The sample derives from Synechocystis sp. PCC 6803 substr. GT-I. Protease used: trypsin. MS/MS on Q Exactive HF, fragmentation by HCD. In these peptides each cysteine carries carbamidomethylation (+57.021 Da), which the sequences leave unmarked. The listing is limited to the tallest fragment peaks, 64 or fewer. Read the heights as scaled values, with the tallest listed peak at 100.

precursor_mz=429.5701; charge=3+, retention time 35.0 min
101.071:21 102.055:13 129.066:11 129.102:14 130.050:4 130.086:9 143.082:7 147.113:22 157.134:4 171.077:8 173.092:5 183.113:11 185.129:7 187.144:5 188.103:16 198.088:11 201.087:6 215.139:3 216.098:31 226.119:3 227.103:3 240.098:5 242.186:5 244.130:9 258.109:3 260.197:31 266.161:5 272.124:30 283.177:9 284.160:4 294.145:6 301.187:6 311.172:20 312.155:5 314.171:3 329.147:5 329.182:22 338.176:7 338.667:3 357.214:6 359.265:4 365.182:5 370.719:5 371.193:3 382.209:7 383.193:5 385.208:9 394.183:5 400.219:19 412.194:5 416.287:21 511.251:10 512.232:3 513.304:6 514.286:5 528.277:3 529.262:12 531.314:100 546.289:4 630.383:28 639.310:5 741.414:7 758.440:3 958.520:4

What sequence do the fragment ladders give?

The precursor, m/z 429.5701 with charge state 3+, has neutral mass 1285.688 Da.

y ions in order from the C-terminus, measured from water plus a proton (19.018):
y1 147.113: +128.095 = K
y2 260.197: +113.084 = L/I
y3 359.265: +99.068 = V
y4 416.287: +57.022 = G
y5 531.314: +115.027 = a gap consistent with D
y6 630.383: +99.069 = V
y7 758.440: +128.057 = Q
y9 958.520: +200.080 = a gap, perhaps A + E
From the last y ion up to MH+: 328.18 = a gap (residues unknown)

The b-ion series, read from the N-terminus, with a start of 1.007 (one proton):
b2 216.098: +215.091 = a gap, perhaps N + T, or Q + S
b3 329.182: +113.084 = L/I
b4 400.219: +71.037 = A
b5 529.262: +129.043 = E

The steps fix [gap 215.091]LAEQV[gap 115.027]GVLK, where a mass stands for residues that they leave open. I and L are not distinguished.

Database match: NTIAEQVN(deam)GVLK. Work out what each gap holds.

NT accounts for the 215.091 gap (calc. 215.091).
N(deam) accounts for the 115.027 gap (calc. 115.027).
Whole peptide: calculated 1285.688 Da, measured 1285.688.

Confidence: 99%
Ions assigned:
y5	531.31
b2	216.10
y2	260.20
int. VN(deam)G	272.12
y6	630.38
b3	329.18
y1	147.11
Q immonium	101.07
y4	416.29
b3-H2O	311.17
b4	400.22
a2	188.10
y1-H2O	129.10
E immonium	102.06
b5	529.26
b2-H2O	198.09
b5-H2O	511.25
int. N(deam)GVL	385.21
y1-NH3	130.09
int. IA	185.13
b4-H2O	382.21
y7-NH3	741.41
int. AE	201.09
a3	301.19
int. TI-CO	187.14
y5-NH3	514.29
b4-NH3	383.19
int. AEQ	329.15
y5^2	266.16
b6-H2O	639.31
int. EQ-H2O	240.10
int. AE-CO	173.09
y2-H2O	242.19
b3-NH3	312.16
int. IA-CO	157.13
y3	359.27
y9	958.52
int. EQ	258.11
int. IAE	314.17
y7	758.44
b5-NH3	512.23
int. TI	215.14
int. VN(deam)GV	371.19